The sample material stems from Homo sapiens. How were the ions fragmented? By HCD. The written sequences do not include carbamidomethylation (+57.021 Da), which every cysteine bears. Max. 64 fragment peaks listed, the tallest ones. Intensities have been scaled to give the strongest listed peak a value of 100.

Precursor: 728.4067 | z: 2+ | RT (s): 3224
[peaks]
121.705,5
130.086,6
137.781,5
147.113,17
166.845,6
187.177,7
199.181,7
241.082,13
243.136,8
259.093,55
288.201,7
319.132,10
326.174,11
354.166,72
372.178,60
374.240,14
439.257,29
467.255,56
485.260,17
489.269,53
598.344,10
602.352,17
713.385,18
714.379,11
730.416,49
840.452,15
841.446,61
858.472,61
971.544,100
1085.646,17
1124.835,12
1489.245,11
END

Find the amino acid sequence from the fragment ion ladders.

Precursor record: m/z 728.4067 | charge 2+ | neutral mass 1454.799 Da.

y series, read from the C-terminus, beginning at water plus a proton (19.018):
y1 147.113: +128.095 = K
y3 374.240: +227.127 = possibly A + R, or L/I + N, or Q + V (order not shown)
y4 489.269: +115.029 = D
y5 602.352: +113.083 = L/I
y6 730.416: +128.064 = Q
y7 858.472: +128.056 = Q
y8 971.544: +113.072 = L/I
MH+ minus the last y ion: 484.26 = a gap that this step does not resolve

Reading from the N-terminal end, the b series starts at a proton (1.007):
b2 259.093: +258.086 = a gap consistent with E + E
b3 372.178: +113.085 = L/I
b4 485.260: +113.082 = L/I
b5 598.344: +113.084 = L/I

That gives (258.086 Da)LLLQQLD(227.127 Da)K; these steps do not settle the rest. L stands for leucine or isoleucine, which have the same mass.

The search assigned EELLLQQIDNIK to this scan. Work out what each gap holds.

EE weighs 258.085, for the gap of 258.086.
NI weighs 227.127, for the gap of 227.127.
Whole peptide: calculated 1454.798 Da, measured 1454.799.

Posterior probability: 99%
Ions assigned:
y8+: 971.544
b3-H2O+: 354.166
y7-NH3+: 841.446
y7+: 858.472
b3+: 372.178
b4-H2O+: 467.255
b2+: 259.093
y4+: 489.269
y6+: 730.416
y6-NH3+: 713.385
y1+: 147.113
y5+: 602.352
b4+: 485.260
y7-H2O+: 840.452
y3+: 374.240
b2-H2O+: 241.082
b5+: 598.344
int. EL: 243.136
y1-NH3+: 130.086